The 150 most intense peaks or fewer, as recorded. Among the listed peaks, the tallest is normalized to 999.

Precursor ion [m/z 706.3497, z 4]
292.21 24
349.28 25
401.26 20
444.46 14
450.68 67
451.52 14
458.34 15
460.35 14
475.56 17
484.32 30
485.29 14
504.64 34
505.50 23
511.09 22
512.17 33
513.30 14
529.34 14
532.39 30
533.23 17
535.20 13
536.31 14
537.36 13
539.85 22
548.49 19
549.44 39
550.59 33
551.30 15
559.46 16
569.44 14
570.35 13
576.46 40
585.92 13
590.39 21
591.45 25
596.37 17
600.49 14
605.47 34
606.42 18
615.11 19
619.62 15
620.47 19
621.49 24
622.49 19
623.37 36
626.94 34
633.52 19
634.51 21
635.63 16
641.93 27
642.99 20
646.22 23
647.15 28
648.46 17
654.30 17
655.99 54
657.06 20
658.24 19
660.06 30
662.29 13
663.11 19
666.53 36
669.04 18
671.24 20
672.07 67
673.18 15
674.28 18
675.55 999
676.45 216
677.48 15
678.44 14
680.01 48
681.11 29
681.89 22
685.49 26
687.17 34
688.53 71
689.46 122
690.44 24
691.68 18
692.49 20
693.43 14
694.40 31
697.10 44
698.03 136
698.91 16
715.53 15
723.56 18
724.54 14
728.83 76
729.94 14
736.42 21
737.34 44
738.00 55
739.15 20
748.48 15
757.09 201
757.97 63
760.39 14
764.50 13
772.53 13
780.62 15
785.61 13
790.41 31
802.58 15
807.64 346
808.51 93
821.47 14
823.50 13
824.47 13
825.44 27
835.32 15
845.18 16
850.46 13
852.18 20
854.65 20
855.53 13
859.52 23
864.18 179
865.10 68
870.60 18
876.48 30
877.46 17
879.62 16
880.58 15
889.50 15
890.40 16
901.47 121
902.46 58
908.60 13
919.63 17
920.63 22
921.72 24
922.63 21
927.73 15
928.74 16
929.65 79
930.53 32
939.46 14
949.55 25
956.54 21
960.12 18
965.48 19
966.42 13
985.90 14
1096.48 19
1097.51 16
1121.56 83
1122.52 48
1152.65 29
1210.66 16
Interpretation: YKDTLAC(cam)LMITYPSTN(deam)GVFDKEVR
Confidence: highly likely
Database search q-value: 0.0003
Ions assigned:
ion	m/z
b2	292.21
y5	646.22
y12++	675.55
y13++	757.09
y14++	807.64
y15++	864.18
y8	949.55

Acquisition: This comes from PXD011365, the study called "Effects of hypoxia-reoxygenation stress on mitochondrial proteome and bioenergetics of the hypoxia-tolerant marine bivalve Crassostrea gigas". Source organism: Magallana gigas. Sample details: material: gill mitochondria; extract: phosphoprotein-enriched mitochondrial proteins. For digestion, trypsin was used. Expect fragment mass errors of up to 0.5 m/z.